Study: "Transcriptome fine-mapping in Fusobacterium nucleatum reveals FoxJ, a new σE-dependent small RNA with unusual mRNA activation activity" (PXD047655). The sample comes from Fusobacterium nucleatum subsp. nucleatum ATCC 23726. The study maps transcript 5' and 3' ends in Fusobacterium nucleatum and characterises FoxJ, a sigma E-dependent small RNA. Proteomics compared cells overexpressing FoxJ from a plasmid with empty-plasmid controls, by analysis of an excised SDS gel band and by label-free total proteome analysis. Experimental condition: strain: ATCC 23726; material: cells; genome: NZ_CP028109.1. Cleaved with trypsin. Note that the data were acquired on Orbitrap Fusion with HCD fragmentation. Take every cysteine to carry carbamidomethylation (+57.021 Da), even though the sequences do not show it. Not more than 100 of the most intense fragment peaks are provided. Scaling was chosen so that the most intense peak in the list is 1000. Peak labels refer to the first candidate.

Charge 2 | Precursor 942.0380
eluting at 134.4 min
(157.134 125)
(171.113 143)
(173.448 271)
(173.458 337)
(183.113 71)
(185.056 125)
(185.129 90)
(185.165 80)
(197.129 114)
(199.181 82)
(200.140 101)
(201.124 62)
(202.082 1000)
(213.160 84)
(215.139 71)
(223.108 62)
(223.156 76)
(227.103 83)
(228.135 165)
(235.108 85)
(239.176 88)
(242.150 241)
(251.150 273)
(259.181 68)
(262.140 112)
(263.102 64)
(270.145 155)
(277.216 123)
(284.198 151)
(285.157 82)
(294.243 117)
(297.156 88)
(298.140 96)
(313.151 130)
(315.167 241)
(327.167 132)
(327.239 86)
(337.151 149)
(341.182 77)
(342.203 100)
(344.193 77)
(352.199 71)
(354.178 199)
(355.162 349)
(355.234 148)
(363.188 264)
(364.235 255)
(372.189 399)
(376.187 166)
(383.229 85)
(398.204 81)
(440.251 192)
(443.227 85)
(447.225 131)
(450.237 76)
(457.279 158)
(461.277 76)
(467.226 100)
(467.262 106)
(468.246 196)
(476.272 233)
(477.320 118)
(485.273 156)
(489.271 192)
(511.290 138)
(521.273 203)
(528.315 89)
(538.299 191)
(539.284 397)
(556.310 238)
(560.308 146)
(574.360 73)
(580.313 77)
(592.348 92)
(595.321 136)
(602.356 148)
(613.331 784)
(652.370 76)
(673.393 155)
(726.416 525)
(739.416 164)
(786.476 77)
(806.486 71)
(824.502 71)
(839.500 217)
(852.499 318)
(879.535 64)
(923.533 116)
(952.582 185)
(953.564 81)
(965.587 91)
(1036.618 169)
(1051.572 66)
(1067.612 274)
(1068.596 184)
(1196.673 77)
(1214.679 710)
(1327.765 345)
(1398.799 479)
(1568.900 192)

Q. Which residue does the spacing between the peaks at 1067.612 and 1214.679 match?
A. The gap comes to 147.067. The residue that fits is phenylalanine (F), residue mass 147.068.

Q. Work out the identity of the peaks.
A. y2 (262.14), y3 (363.19), y4 (476.27), y5 (613.33), y6 (726.42), y7 (839.50), y8 (952.58), y9 (1067.61), y10 (1214.68), y11 (1327.77), y12 (1398.80), y14 (1568.90), b2 (202.08), b3 (315.17), b4 (372.19), b5 (485.27), b6 (556.31), y5-H2O (595.32), y10-H2O (1196.67), b2-NH3 (185.06), b3-H2O (297.16), b3-NH3 (298.14), b4-H2O (354.18), b4-NH3 (355.16), b5-H2O (467.26), b5-NH3 (468.25), b6-H2O (538.30), b6-NH3 (539.28), b7-NH3 (652.37), a4 (344.19), a5 (457.28), a6 (528.32), LA-CO internal (157.13), LG internal (171.11), LA internal (185.13), LT-H2O internal (197.13), NL-CO internal (200.14), LT internal (215.14), LH-CO internal (223.16), NL internal (228.14), FD-CO internal (235.11), GLA internal (242.15), LH internal (251.15), FD internal (263.10), LGL internal (284.20), NLG internal (285.16), DII internal (342.20), HLT internal (352.20), LGLA internal (355.23), ILH internal (364.24), IFD internal (376.19), AIFD internal (447.23), HLTD internal (467.23), IILH internal (477.32), IFDI internal (489.27)

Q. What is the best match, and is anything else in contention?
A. SNLGLAIFDIILHLTDK
Assignment confidence: 98%
Runners-up: none close